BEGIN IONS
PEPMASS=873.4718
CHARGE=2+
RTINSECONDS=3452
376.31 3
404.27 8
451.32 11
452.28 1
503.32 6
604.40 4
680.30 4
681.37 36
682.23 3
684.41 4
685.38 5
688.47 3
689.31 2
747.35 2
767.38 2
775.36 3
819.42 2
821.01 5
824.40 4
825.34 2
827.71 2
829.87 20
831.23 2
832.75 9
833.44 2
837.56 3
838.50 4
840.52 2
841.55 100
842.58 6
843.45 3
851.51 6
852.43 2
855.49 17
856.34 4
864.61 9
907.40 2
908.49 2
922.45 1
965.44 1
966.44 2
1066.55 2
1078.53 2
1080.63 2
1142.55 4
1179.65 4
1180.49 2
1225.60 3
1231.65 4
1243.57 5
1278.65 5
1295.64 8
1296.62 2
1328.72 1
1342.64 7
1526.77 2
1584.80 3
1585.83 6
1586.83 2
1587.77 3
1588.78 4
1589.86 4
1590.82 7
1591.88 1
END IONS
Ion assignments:
a1: 376.31
b1: 404.27
y1: 451.32
y1 M+1: 452.28
b2: 503.32
b3: 604.40
y3: 680.30
y4: 767.38
b5: 775.36
y5: 824.40
y5 M+1: 825.34
precursor-H2O++: 864.61
b6: 922.45
b8: 1066.55
y8: 1142.55
y9-H2O: 1225.60
y9: 1243.57
b10-NH3: 1278.65
b10: 1295.64
b10 M+1: 1296.62
y10: 1342.64
Matches:
* [TMTpro]-VVTGNM[Oxidation]GSNDK[TMTpro] (0.99)
Modified residues: a TMTpro tag on the N-terminus, oxidation on M6 and a TMTpro tag on K11
Formula: C60[13C]14H126N16[15N]4O25S
Intensity explained: 24%
Bonds covered: 8 of 10
Precursor neutral mass: 1744.929 Da
Peptide ends: one end was not made by the enzyme
Order not shown by the fragments: G4-N5, N9-D10

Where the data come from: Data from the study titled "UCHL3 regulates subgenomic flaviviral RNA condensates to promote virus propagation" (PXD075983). The biological source of the sample is Homo sapiens. The study asks which host proteins associate with Zika virus subgenomic flaviviral RNA (sfRNA) during infection. HEK293 cells expressing a BoxB-tagged sfRNA or a control RNA motif together with the BASU biotin ligase were infected with Zika virus or mock-infected, and biotinylated proteins were captured on streptavidin and quantified by isobaric-labelled LC-MS/MS. Experimental condition: strain: HEK293; material: streptavidin pulldown of cell lysate; extract: biotinylated proteins (BASU proximity labelling, streptavidin enrichment); mixed conditions: ZIKV sfRNA-BoxB or control RNA motif, Zika virus or mock infection. enzyme=trypsin. MS2 spectra: CID, acquired on Q Exactive HF. Low-resolution MS/MS; allow 0.5 m/z on fragment masses.